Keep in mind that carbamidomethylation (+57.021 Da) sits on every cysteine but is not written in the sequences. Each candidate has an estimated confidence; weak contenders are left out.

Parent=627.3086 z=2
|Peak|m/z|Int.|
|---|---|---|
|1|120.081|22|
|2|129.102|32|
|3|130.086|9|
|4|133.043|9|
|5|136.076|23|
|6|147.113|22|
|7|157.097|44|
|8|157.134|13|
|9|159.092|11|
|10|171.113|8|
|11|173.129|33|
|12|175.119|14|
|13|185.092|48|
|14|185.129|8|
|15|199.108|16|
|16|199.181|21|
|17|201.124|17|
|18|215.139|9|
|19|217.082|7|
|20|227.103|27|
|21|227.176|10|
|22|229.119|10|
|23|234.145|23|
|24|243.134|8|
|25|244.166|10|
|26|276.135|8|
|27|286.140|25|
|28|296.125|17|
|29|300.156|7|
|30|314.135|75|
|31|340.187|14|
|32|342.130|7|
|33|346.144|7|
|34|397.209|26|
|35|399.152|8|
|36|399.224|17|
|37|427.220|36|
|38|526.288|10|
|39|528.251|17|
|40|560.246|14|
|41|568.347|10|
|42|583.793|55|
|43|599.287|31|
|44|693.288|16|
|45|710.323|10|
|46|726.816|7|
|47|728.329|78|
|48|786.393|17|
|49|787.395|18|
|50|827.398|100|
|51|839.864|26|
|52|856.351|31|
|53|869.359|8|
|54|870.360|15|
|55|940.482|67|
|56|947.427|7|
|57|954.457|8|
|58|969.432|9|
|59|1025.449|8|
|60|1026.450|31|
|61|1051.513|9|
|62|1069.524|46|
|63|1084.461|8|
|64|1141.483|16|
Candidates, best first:
#1 SPELVEAMYSK	0.99
Mods: none
Precursor mass error: +1.4 ppm
Share of listed intensity explained: 68%
Backbone bonds with an ion: 10 of 10
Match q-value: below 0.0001
Labelled peaks: y1-H2O at 129.10, y1-NH3 at 130.09, Y immonium at 136.08, y1 at 147.11, a2 at 157.10, b2 at 185.09, int(PE-CO) at 199.11, int(VE-CO) at 201.12, int(EL-CO) at 215.14, int(PE) at 227.10, int(VE) at 229.12, y2 at 234.15, int(EL) at 243.13, a3 at 286.14, b3-H2O at 296.13, int(VEA) at 300.16, b3 at 314.14, int(PEL) at 340.19, y3 at 397.21, a4 at 399.22, b4 at 427.22, b5 at 526.29, y4 at 528.25, y10(2+) at 583.79, y5 at 599.29, y6-H2O at 710.32, y6 at 728.33, y7 at 827.40, y8 at 940.48, y9-H2O at 1051.51, y9 at 1069.52

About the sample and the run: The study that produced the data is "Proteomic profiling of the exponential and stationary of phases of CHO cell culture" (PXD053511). This one is from Cricetulus griseus. Sample details: strain: CHO-K1GS (non-antibody producing); material: cell pellet; medium: CD FortiCHO with 4 mM L-glutamine; treatment: cycloheximide before harvest; dose: 100 µg/ml for 5 min; time: 96 h (exponential phase). The peptides result from digestion with trypsin. Instrument: Orbitrap Eclipse; fragmentation: HCD.